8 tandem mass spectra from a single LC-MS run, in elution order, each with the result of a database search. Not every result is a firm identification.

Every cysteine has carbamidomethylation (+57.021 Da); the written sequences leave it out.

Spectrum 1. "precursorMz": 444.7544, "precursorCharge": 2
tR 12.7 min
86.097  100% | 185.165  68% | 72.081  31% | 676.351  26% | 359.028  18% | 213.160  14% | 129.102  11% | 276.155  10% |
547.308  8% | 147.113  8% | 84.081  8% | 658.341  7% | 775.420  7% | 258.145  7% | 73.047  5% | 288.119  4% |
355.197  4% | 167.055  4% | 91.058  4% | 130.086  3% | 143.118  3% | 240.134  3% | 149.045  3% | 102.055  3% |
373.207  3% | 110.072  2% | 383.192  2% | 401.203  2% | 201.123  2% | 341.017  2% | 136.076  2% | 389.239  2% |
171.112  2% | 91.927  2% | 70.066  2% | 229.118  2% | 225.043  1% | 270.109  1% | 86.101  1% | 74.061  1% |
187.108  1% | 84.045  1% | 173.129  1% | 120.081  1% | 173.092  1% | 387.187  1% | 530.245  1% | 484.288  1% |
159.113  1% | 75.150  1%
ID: LVETGIEK
How sure: 0.95
Alternative assignments: none found
Modified residues: none; Protein match: Binding-protein-dependent transport systems inner membrane component (Cthe_2803, A3DJ73)
Matched peaks: 147.113 y1; 276.155 y2; 389.239 y3; 547.308 y5; 676.351 y6; 775.420 y7; 213.160 b2; 129.102 y1-H2O; 130.086 y1-NH3; 258.145 y2-H2O; 658.341 y6-H2O; 185.165 a2; 143.118 int(GI-CO); 171.112 int(GI); 201.123 int(VE-CO); 229.118 int(VE); 270.109 int(ETG-H2O); 288.119 int(ETG); 387.187 int(VETG); 401.203 int(ETGI); 72.081 immonium V; 74.061 immonium T; 84.045 immonium E-H2O; 84.081 immonium K-NH3; 86.097 immonium L/I; 102.055 immonium E

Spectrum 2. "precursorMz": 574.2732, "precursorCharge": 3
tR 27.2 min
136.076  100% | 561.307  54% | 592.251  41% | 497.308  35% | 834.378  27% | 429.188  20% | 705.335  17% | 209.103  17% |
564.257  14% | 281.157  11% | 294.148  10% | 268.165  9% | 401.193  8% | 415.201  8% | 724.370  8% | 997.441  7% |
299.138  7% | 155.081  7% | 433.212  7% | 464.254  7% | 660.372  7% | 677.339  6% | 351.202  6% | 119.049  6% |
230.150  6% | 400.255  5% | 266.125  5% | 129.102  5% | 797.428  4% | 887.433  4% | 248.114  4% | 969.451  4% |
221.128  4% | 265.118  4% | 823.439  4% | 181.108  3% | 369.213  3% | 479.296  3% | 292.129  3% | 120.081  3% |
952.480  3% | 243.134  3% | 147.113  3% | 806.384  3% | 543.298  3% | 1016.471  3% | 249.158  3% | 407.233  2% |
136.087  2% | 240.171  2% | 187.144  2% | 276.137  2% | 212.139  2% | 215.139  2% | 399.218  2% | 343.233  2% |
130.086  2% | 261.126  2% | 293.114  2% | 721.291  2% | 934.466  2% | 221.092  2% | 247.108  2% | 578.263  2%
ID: unassigned

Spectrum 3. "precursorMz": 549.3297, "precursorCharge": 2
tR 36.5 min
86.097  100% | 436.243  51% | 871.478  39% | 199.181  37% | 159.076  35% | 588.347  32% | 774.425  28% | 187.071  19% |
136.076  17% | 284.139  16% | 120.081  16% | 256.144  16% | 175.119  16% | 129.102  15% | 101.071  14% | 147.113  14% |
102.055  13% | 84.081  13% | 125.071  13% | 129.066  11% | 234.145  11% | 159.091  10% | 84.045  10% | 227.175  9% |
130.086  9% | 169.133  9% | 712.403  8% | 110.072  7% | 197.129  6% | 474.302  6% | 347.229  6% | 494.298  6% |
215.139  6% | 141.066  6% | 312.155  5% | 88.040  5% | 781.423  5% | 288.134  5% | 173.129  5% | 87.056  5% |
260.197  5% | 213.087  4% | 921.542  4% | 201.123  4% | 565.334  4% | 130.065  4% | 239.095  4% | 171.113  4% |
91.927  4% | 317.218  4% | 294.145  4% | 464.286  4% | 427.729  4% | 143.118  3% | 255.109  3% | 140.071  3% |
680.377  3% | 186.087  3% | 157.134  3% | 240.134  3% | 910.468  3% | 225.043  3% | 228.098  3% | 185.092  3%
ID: LLPWNSLVR
How sure: 0.80
Alternative assignments: none found
Matched peaks: 175.119 y1; 474.302 y4; 588.347 y5; 774.425 y6; 871.478 y7; 436.243 y7²⁺; 227.175 b2; 427.729 y7-NH3²⁺; 199.181 a2; 173.129 int(SL-CO); 201.123 int(SL); 256.144 int(PW-CO); 284.139 int(PW); 86.097 immonium L/I; 87.056 immonium N; 159.091 immonium W

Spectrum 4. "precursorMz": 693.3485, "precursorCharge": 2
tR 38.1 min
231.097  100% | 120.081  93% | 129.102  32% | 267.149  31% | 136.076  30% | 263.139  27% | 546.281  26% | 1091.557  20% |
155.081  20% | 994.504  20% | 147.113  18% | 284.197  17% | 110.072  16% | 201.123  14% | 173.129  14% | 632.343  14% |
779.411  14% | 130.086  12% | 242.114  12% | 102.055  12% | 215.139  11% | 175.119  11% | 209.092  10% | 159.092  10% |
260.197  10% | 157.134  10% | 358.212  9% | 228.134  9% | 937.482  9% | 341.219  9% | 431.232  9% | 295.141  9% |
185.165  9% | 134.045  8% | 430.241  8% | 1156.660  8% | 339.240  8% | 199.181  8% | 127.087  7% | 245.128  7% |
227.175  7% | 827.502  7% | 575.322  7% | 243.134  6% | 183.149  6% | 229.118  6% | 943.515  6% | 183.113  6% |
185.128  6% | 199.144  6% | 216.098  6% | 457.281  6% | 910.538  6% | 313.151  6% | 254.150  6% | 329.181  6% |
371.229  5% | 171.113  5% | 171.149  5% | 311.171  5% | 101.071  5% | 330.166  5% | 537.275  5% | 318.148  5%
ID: FFPGSAFGPAM[Oxidation]IK
How sure: 0.98
Alternative assignments: none found
Modified residues: oxidation on M11; Protein match: 2-dehydro-3-deoxyphosphogluconate aldolase/4-hydroxy-2-oxoglutarate aldolase (TEPIRE1_1977, F4LXN7)
Matched peaks: 147.113 y1; 260.197 y2; 575.322 y5; 632.343 y6; 779.411 y7; 937.482 y9; 994.504 y10; 1091.557 y11; 546.281 y11²⁺; 295.141 b2; 129.102 y1-H2O; 130.086 y1-NH3; 537.275 y11-H2O²⁺; 267.149 a2; 216.098 int(GSA); 242.114 int(PGS); 313.151 int(PGSA); 120.081 immonium F

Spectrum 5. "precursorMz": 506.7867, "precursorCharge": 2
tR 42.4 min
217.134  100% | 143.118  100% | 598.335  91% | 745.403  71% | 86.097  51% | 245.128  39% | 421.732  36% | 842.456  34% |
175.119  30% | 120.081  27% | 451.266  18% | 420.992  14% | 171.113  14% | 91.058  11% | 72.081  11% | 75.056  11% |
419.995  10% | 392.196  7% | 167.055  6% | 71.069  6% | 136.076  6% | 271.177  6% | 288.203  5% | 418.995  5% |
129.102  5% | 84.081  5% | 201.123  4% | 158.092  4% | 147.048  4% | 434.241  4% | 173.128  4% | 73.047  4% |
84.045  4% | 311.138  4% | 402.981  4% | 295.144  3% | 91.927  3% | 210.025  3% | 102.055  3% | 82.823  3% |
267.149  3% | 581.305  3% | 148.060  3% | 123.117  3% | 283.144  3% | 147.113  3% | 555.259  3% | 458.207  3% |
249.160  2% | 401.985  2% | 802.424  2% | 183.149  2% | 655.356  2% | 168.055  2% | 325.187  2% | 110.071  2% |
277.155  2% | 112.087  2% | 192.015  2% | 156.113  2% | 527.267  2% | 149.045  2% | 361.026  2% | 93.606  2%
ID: GIPFFYLR
How sure: 0.95
Alternative assignments: none found
Modified residues: none
Matched peaks: 175.119 y1; 288.203 y2; 451.266 y3; 598.335 y4; 745.403 y5; 842.456 y6; 421.732 y6²⁺; 171.113 b2; 158.092 y1-NH3; 271.177 y2-NH3; 434.241 y3-NH3; 581.305 y4-NH3; 143.118 a2; 217.134 int(PF-CO); 245.128 int(PF); 249.160 int(YL-CO); 267.149 int(FF-CO); 277.155 int(YL); 283.144 int(FY-CO); 295.144 int(FF); 311.138 int(FY); 392.196 int(PFF); 458.207 int(FFY); 555.259 int(PFFY); 86.097 immonium L/I; 112.087 immonium R-NH3; 120.081 immonium F; 136.076 immonium Y

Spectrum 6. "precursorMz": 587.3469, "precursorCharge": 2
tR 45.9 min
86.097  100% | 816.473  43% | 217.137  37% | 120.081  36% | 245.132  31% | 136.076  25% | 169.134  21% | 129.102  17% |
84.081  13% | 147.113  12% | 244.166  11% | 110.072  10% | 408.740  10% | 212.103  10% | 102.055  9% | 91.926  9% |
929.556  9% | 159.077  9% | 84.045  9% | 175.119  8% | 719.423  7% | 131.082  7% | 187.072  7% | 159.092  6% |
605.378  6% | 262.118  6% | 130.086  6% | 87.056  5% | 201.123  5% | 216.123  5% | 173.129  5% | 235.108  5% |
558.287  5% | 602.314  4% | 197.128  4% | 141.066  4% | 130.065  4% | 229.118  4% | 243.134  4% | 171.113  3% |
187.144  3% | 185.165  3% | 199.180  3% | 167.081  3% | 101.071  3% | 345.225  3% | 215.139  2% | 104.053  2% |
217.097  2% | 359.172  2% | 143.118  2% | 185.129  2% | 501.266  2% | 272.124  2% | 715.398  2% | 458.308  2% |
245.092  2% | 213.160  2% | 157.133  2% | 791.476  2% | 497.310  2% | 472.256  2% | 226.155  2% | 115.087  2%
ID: LMLPNFLVAR
How sure: 0.95
Alternative assignments: none found
Modified residues: none; Protein match: dCTP deaminase, dUMP-forming (dcd, B5Y8K7)
Matched peaks: 175.119 y1; 345.225 y3; 458.308 y4; 605.378 y5; 719.423 y6; 816.473 y7; 408.740 y7²⁺; 929.556 y8; 245.132 b2; 217.137 a2; 143.118 int(VA-CO); 171.113 int(VA); 185.165 int(LV-CO); 212.103 int(PN); 213.160 int(LV); 262.118 int(NF); 359.172 int(PNF); 472.256 int(LPNF); 86.097 immonium L/I; 87.056 immonium N; 104.053 immonium M; 120.081 immonium F

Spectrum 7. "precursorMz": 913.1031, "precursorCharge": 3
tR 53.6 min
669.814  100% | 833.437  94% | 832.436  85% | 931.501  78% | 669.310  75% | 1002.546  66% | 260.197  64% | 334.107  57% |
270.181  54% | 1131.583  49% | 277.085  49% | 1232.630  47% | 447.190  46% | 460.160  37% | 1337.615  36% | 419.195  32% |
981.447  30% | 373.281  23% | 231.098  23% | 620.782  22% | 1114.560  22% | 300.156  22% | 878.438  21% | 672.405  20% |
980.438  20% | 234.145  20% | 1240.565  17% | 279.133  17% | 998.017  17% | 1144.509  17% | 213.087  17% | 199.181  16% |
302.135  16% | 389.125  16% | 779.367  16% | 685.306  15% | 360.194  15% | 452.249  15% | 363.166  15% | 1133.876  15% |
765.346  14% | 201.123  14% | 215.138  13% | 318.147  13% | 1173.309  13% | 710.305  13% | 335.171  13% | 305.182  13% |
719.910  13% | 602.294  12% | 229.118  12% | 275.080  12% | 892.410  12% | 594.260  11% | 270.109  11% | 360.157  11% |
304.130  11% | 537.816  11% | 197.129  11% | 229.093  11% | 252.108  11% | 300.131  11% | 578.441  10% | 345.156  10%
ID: M[Oxidation]EGLFSEGLYTGGFTEAVCNNALLK
How sure: 0.99
Alternative assignments: none found
Modified residues: oxidation on M1; Protein match: Uncharacterized protein (Cthe_1047, A3DEA0)
Matched peaks: 260.197 y2; 373.281 y3; 672.405 y6; 832.436 y7; 931.501 y8; 1002.546 y9; 1131.583 y10; 1232.630 y11; 277.085 b2; 334.107 b3; 447.190 b4; 594.260 b5; 980.438 b9; 1114.560 y10-NH3; 213.087 b2-CH4SO; 270.109 b3-CH4SO; 419.195 a4; 300.131 int(NNA); 300.156 int(EGL); 302.135 int(TEA); 363.166 int(TGGF); 389.125 int(CNN); 460.160 int(CNNA)

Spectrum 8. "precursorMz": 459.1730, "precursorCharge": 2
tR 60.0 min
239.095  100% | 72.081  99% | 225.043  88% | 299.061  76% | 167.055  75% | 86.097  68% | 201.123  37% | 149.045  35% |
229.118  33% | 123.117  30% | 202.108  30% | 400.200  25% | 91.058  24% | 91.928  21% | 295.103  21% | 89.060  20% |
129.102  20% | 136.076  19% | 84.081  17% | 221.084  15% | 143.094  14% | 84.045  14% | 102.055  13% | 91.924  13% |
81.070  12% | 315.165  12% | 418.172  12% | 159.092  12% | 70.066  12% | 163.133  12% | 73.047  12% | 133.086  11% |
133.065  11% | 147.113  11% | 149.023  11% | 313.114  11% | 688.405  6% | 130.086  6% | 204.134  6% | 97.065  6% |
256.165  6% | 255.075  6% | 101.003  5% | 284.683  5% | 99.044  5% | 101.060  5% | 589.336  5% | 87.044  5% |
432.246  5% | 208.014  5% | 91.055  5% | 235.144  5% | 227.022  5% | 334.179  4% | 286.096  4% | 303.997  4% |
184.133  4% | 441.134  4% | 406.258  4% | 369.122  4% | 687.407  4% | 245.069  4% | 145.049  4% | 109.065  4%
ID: none found

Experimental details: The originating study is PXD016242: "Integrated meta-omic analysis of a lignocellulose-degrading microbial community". Conditions of this sample: organism: SEM1b microbial consortium (Ruminiclostridium thermocellum, Coprothermobacter proteolyticus, Methanothermobacter thermautotrophicus and others); material: cells from culture; medium: spruce cellulose medium; time: 13 h. Protein cleavage by trypsin. MS instrument: Q Exactive | fragmentation: HCD.